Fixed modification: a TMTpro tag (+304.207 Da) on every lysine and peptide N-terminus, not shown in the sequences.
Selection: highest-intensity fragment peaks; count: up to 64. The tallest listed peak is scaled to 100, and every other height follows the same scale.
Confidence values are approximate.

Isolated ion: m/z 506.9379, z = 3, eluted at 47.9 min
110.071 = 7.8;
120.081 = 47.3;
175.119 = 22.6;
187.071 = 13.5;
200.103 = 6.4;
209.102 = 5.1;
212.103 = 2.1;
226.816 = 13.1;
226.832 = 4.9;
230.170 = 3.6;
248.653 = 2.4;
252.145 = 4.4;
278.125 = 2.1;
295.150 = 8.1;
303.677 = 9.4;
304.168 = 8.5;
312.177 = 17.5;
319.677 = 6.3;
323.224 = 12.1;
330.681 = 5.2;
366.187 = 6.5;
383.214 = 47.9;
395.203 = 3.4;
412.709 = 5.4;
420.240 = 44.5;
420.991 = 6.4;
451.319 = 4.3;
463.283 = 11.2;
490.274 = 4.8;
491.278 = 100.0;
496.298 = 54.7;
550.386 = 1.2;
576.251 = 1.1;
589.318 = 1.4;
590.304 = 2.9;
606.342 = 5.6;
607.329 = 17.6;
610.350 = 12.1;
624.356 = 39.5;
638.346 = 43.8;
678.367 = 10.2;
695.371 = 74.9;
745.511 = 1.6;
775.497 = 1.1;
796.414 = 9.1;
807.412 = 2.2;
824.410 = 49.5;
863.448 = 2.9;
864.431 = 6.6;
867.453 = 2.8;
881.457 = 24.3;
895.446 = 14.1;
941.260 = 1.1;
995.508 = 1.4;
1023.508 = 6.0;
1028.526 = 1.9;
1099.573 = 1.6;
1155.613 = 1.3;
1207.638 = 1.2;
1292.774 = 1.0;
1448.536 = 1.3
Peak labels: y1 +R (175.119) | y2 +H (312.177) | y3 +A (383.214) | y4 +L (496.298) | y4(2+) (248.653) | y5 +Q (624.356) | y8 +GEA (881.457) | y9 +F (1028.526) | b1 +D (420.240) | b2 +A (491.278) | b3 +F (638.346) | b4 +G (695.371) | b5 +E (824.410) | b6 +A (895.446) | b7 +Q (1023.508) | y2-NH3 (295.150) | y3-NH3 (366.187) | y5-NH3 (607.329) | y5-NH3(2+) (304.168) | y6-NH3 (678.367) | y7-NH3 (807.412) | y8-H2O (863.448) | y8-NH3 (864.431) | a2 (463.283) | a3 (610.350) | a5 (796.414) | a6 (867.453) | a7 (995.508) | internal GE (187.071) | internal AQ (200.103) | internal AH (209.102) | imm. H (110.071) | imm. F (120.081)
Rank 1: DAFGEAQLAHR
Match confidence: almost certain, 99%
Mods: only the fixed ones
Formula: C60[13C]7H104N18[15N]2O20
Error: +0.5 ppm
Matched intensity: 87%
Cleavages seen: 10 of 10
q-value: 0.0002
Neutral mass: 1517.792 Da
Order not shown by the fragments: none

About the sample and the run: The protease here was trypsin. Instrument | Orbitrap Fusion Lumos.